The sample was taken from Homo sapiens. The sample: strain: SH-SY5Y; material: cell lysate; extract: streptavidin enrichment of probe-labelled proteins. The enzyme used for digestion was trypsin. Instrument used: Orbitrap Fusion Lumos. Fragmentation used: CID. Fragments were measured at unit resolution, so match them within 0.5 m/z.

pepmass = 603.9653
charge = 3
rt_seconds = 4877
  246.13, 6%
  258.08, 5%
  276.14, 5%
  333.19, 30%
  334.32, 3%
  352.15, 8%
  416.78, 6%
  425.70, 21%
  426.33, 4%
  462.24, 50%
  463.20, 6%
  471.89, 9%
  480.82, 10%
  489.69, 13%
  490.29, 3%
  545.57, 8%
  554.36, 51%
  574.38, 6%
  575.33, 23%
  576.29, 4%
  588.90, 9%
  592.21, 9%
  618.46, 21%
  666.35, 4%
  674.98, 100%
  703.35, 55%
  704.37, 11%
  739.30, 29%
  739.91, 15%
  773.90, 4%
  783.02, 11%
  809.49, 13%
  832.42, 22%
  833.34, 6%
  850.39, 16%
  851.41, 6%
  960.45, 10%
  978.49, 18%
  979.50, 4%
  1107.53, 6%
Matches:
1. [+229.1629]-SEQEFQEQLESAR	0.99
PTMs: a TMT 6/10/11-plex tag on the N-terminus | Calculated mass: 1808.8744 Da | Mass error: -0.2 ppm | Taxon: Homo sapiens | Measured neutral mass: 1808.874 Da | Residues whose order the peaks leave open: S1-Q3, E4-F5, A12-R13
Peak annotations:
| m/z | ion |
|---|---|
| 246.13 | y2 |
| 333.19 | y3 |
| 352.15 | y6++ |
| 416.78 | y7++ |
| 425.70 | b5++ |
| 462.24 | y4 |
| 463.20 | y4 isotope |
| 471.89 | y8-H2O++ |
| 480.82 | y8++ or b6-H2O++ |
| 489.69 | b6++ |
| 554.36 | y9++ or b7++ |
| 574.38 | b3 |
| 575.33 | y5 |
| 576.29 | y5 isotope |
| 618.46 | b8++ |
| 674.98 | b9++ |
| 703.35 | y6 or b4 |
| 739.30 | b10++ |
| 773.90 | b11-H2O++ |
| 783.02 | b11++ |
| 809.49 | b12-H2O++ |
| 832.42 | y7 |
| 850.39 | b5 |
| 851.41 | b5 isotope |
| 960.45 | y8 |
| 978.49 | b6 |
| 979.50 | b6 isotope |